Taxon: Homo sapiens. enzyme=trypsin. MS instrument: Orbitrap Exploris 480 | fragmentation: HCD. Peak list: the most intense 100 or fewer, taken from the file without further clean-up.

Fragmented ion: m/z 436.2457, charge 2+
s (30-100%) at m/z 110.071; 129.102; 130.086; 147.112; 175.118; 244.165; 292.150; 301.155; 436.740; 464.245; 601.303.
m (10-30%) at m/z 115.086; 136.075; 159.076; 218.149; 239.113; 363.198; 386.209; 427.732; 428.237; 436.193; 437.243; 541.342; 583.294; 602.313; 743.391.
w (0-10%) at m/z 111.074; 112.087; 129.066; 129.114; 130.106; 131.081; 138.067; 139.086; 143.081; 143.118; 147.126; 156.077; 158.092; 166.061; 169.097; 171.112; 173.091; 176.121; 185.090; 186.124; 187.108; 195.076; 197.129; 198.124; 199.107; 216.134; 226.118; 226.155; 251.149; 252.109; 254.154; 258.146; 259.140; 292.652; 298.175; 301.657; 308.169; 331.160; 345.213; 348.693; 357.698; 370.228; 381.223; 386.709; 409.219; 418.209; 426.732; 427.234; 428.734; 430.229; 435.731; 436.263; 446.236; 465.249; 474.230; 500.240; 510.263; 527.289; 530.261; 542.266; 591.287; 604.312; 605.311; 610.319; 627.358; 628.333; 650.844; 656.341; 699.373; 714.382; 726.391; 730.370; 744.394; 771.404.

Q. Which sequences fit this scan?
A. KSDPVTPK
Estimated probability: 0.99

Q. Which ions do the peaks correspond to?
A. 129.102 y1-H2O | 130.086 y1-NH3 | 130.106 y1-H2O+i | 147.112 y1 | 198.124 b2-H2O | 199.107 b2-NH3 | 216.134 b2 | 226.155 y2-H2O | 244.165 y2 | 331.160 b3 | 345.213 y3 | 363.198 b7(2+) | 427.234 prec-H2O(2+) | 427.732 prec-NH3(2+) | 428.237 prec-NH3(2+)+i | 428.734 prec-NH3(2+)+2i | 510.263 b5-NH3 | 527.289 b5 | 541.342 y5 | 610.319 b6-H2O | 628.333 b6 | 743.391 y7 | 744.394 y7+i

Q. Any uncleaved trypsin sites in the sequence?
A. No cut occurred after K1, so the count is 1.

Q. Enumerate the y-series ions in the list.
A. y1, y2, y3, y5 and y7.